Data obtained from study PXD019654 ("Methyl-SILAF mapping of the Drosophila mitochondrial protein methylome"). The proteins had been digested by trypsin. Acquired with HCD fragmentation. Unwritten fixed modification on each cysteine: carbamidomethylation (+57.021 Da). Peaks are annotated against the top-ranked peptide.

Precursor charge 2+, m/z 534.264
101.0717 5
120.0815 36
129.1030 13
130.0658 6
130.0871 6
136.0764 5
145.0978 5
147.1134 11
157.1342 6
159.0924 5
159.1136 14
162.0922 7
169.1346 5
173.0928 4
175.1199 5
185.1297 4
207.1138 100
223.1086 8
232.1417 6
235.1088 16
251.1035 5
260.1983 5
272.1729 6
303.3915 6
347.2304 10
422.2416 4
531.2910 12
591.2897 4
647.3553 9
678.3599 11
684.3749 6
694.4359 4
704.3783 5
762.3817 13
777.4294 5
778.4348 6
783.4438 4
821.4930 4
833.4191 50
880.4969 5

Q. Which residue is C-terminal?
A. Lysine [K].

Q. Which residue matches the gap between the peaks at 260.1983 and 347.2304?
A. Delta = 87.0321; match: serine (S) (residue mass 87.0320).

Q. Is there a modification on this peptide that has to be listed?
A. The answer is no.

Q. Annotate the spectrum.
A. [(147.11, "y1 +K"), (260.20, "y2 +L"), (347.23, "y3 +S"), (647.36, "y5 +NW"), (762.38, "y6 +D"), (833.42, "y7 +A"), (235.11, "b2 +SF"), (129.10, "y1-H2O"), (130.09, "y1-NH3"), (207.11, "a2"), (120.08, "imm F"), (159.09, "imm W")]

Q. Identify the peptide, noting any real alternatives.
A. SFADNWSLK
Est. probability: 0.99

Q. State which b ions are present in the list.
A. b2.

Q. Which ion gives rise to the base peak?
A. m/z 207.1138 = a2; the first 2 residues (SF), charge 1+, minus CO.

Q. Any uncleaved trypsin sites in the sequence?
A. No.

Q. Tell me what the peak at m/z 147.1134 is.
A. m/z 147.1134 corresponds to y1, i.e. the last residue (K), charge 1+.